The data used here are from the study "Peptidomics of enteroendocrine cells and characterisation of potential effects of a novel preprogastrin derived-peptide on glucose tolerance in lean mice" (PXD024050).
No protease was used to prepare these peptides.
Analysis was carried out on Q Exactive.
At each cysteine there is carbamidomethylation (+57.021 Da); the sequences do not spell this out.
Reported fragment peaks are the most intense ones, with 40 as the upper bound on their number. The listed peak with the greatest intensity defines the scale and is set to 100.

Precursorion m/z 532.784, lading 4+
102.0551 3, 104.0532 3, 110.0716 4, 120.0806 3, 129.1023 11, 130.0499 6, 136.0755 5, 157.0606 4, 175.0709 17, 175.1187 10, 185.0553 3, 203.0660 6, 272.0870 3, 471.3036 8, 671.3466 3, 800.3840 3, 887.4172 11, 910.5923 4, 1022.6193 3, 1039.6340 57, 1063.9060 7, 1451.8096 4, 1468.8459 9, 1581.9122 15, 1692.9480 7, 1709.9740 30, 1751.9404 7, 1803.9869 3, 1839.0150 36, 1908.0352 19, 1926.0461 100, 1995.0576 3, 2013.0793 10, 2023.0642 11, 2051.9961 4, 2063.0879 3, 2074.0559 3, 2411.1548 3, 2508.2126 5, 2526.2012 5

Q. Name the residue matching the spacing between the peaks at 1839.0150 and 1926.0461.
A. Peak-to-peak difference 87.0311; matches serine (S), residue mass 87.0320.

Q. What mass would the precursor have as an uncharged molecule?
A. 2127.107 Da = 4 × (m/z − 1.00728).

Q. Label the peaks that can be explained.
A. 175.1187: y1+ +R; 471.3036: y4+ +PAK; 910.5923: y8+; 1039.6340: y9+ +E; 1581.9122: y14+; 1709.9740: y15+ +Q; 1839.0150: y16+ +E; 1926.0461: y17+ +S; 2013.0793: y18+ +S; 203.0660: b2+ +DS; 1451.8096: y13-NH3+; 1692.9480: y15-NH3+; 1908.0352: y17-H2O+; 1995.0576: y18-H2O+; 185.0553: b2-H2O+; 272.0870: b3-H2O+; 175.0709: a2+; 102.0551: E immonium

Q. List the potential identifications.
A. DSSEQIASRDERIAVPAKR
Reliability: 99%

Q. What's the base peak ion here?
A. The identity of the m/z 1926.0461 peak is y17+: the last 17 residues (SEQIASRDERIAVPAKR), charge 1+.

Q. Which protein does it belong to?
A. Synaptopodin-2 (Synpo2, Q91YE8), residues 654 to 672.

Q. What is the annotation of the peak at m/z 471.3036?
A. You are looking at y4+ at m/z 471.3036, which corresponds to the last 4 residues (PAKR), charge 1+.